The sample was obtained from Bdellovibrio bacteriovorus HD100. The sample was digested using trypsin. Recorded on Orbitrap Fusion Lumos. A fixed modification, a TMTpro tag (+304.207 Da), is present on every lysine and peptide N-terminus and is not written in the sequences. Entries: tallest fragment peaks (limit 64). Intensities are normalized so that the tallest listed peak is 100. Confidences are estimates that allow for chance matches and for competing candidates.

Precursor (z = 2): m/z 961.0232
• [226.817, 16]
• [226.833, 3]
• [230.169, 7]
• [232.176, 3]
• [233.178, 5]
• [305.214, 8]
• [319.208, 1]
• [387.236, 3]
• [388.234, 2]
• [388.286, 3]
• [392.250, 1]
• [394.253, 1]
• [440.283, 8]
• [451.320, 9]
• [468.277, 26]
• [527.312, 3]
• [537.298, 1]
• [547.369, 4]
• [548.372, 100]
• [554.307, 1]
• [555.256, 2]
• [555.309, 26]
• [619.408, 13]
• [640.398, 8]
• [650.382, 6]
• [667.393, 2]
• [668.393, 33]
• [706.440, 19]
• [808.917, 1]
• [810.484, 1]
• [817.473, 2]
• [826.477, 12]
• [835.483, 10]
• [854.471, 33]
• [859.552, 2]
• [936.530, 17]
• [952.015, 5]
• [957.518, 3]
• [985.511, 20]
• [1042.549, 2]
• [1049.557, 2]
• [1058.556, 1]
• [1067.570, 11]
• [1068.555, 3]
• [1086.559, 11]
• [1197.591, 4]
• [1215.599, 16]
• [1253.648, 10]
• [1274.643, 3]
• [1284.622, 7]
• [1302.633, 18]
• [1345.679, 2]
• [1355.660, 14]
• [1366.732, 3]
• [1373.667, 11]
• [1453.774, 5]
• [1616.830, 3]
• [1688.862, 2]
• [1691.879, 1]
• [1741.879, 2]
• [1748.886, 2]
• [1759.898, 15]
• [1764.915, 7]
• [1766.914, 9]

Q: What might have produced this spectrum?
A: YSLWMTESAPK
Confidence in the match: confident
Other possibilities: none

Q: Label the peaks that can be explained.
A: 548.372 y2, 668.393 b3, 854.471 b4, 468.277 b1, 555.309 b2, 985.511 b5, 706.440 y4, 1302.633 b8, 936.530 y6, 1215.599 b7, 1355.660 b9-H2O, 619.408 y3, 826.477 a4, 1373.667 b9, 1067.570 y7, 1086.559 b6, 1253.648 y8, 835.483 y5, 451.320 y1, 440.283 a1, 305.214 whole tag, 640.398 a3, 1284.622 b8-H2O, 650.382 b3-H2O, 1453.774 y10, 952.015 prec-H2O++, 1197.591 b7-H2O, 1068.555 b6-H2O, 1274.643 a8, 1366.732 y9, 957.518 a5, 527.312 a2, 1345.679 a9, 817.473 y5-H2O, 1049.557 y7-H2O, 537.298 b2-H2O

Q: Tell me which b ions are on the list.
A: b1, b2, b3, b4, b5, b6, b7, b8 and b9.